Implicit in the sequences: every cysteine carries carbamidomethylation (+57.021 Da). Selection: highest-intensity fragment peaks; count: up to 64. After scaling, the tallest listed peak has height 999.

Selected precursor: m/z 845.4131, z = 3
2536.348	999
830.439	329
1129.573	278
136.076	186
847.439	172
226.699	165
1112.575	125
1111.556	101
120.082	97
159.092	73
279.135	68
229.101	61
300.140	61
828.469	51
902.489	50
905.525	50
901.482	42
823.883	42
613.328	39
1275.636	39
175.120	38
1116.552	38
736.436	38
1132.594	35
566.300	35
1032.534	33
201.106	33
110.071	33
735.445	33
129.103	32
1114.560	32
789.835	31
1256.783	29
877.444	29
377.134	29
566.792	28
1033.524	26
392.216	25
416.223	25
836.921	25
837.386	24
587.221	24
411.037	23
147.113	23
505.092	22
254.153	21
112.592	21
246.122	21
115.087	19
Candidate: PGVATPLVSSSDYMPMAPQNVSASK (highly likely, 90%)
Mods: none | Error: -0.7 ppm | Explained intensity: 31% | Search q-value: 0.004 | Organism: Homo sapiens | Stretches of unproven order: P1-V3, A4-V8, S9-D12, Y13-M14, P18-V21, S22-S24
Ions assigned: 147.113 -> y1; 392.216 -> y4; 830.439 -> y8; 901.482 -> y9; 1032.534 -> y10; 1129.573 -> y11; 254.153 -> b3; 735.445 -> b8; 1111.556 -> b12; 129.103 -> y1-H2O; 300.140 -> PMA internal; 377.134 -> SSSD internal; 136.076 -> imm Y

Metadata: Species: Homo sapiens. Experimental condition: material: cell lysate immunoprecipitate; genotype: USP20-Flag overexpression; treatment: anti-Flag (USP20-Flag) pull-down. Cleaved with trypsin. Instrument used: Orbitrap Exploris 480. Peaks come from MaxQuant's processed lists, in which most multiply charged fragments are given as 1+.